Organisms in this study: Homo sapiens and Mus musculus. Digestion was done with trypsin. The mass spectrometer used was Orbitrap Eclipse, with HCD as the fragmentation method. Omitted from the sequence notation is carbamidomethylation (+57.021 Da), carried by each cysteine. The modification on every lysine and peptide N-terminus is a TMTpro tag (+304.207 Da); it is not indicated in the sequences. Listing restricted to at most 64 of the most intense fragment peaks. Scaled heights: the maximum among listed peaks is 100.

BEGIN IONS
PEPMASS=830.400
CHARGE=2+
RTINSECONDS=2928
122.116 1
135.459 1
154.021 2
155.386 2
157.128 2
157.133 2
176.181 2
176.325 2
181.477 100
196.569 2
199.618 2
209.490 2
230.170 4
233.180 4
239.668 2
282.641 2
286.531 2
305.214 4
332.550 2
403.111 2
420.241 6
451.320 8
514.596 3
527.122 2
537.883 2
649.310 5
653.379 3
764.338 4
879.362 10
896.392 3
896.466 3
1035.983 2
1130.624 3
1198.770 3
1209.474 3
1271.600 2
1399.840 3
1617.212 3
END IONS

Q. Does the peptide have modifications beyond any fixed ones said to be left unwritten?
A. Modifications to report: none.

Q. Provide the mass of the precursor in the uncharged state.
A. Evaluating 2 × (m/z − 1.00728) gives 1658.785 Da.

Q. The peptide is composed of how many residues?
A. Residue count: 9.

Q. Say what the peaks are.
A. 305.214 whole tag; 420.241 b1; 451.320 y1; 649.310 b3; 653.379 y3; 764.338 b4; 879.362 b5; 896.466 y5; 1209.474 b8

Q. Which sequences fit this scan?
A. DNDDDQSDK (confidence 99%)

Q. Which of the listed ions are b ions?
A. b1, b3, b4, b5 and b8.